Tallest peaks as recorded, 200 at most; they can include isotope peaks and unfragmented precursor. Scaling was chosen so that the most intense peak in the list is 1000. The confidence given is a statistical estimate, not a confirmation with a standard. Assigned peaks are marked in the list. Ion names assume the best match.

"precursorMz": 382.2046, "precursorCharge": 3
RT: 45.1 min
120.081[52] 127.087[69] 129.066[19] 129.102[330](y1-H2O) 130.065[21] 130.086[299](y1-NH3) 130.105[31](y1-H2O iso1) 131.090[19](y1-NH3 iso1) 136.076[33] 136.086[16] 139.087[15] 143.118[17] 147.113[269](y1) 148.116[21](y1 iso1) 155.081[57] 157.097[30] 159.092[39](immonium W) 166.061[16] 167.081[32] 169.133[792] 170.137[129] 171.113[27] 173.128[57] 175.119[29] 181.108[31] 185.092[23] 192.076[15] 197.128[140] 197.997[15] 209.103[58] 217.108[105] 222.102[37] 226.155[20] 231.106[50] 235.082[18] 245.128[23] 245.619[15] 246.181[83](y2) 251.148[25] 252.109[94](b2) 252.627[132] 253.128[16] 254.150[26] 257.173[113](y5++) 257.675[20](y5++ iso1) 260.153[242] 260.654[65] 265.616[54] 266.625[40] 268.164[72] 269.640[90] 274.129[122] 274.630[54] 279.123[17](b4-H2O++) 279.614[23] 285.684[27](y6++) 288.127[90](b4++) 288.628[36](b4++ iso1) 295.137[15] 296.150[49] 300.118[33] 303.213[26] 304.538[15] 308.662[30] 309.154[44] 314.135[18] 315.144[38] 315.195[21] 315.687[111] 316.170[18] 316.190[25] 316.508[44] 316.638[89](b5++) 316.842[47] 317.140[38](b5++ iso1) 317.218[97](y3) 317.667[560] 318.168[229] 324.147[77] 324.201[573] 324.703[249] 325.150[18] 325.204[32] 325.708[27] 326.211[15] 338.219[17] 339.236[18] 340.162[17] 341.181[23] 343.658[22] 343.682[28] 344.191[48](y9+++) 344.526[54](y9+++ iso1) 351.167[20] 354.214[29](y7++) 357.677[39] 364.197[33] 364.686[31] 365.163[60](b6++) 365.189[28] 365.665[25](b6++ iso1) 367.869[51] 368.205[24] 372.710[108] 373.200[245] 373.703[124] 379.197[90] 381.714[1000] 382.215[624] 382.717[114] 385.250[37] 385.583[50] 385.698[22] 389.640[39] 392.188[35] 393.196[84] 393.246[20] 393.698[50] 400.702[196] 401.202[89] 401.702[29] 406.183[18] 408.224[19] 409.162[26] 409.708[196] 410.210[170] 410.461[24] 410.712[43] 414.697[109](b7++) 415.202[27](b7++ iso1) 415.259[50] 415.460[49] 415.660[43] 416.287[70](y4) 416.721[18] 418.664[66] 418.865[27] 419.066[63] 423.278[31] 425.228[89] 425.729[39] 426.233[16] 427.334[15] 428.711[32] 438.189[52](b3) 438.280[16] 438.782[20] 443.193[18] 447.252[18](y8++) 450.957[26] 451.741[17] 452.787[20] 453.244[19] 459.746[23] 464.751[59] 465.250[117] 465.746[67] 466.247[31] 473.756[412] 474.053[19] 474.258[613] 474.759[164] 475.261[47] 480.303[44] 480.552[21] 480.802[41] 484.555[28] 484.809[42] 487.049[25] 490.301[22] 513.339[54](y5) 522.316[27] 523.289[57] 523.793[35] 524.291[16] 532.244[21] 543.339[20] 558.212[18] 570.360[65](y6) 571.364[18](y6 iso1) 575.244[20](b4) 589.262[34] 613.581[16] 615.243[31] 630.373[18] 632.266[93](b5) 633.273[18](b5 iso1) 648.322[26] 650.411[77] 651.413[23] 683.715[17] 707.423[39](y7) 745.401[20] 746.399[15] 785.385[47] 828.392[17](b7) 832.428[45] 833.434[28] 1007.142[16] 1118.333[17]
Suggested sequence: (carb)-AHWHGPVAVK, probability 0.60

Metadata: The sample was taken from Trichoplusia ni. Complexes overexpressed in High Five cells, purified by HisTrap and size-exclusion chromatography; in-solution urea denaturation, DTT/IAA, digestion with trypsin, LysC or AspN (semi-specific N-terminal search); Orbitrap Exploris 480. Experimental condition: strain: High Five cells; material: purified recombinant human UBR4/KCMF1/CALM1 complex with copurified insect proteins; extract: HisTrap affinity and size-exclusion purification. The proteins had been digested by trypsin. Instrument: Orbitrap Exploris 480; fragmentation: HCD.